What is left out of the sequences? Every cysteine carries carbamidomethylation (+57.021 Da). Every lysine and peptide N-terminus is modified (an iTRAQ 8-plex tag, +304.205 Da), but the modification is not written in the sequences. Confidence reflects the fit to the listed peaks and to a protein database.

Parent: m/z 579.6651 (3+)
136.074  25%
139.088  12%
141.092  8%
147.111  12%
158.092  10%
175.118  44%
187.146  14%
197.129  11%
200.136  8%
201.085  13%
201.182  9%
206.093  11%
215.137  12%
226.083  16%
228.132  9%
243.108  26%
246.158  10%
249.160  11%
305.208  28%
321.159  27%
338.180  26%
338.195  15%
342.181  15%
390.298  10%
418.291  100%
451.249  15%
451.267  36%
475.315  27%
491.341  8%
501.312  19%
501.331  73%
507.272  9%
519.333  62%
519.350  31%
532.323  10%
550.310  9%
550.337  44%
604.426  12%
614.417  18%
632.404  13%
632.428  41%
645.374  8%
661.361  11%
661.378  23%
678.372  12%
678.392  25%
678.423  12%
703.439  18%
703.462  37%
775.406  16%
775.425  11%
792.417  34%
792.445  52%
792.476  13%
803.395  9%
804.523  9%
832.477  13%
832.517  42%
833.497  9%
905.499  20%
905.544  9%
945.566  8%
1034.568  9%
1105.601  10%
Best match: LTLAELNQVLYR (confidence 99%)
Modified residues: only the fixed ones
Elemental formula: C72[13C]7H133N20[15N]O22
Theoretical neutral mass: 1736.0139 Da
Error: -23.3 ppm
Matched intensity: 62%
Bonds covered: 11 of 11
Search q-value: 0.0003
Taxon: Felis catus
Observed mass: 1735.973 Da
Order not shown by the fragments: none
Interpreted peaks: Y immonium = 136.074; y1-NH3 = 158.092; y1 = 175.118; TL-CO internal = 187.146; TL-H2O internal = 197.129; AE internal = 201.085; TL internal = 215.137; LN internal = 228.132; NQ internal = 243.108; y2-NH3 = 321.159; y2 = 338.180; NQV internal = 342.181; a1 = 390.298; b1 = 418.291; y3 = 451.267; a2 = 491.341; b2-H2O = 501.331; b2 = 519.350; y4-H2O = 532.323; y4 = 550.337; a3 = 604.426; b3-H2O = 614.417; b3 = 632.428; y5-NH3 = 661.361; y5 = 678.392; b4 = 703.462; y6-NH3 = 775.406; y6 = 792.445; b5 = 832.517; y8 = 1034.568; y9 = 1105.601

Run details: The sample analysed here came from Felis catus. The sample: time: 7 days post-infection. Proteolysis was carried out with trypsin. Instrument = TripleTOF 5600.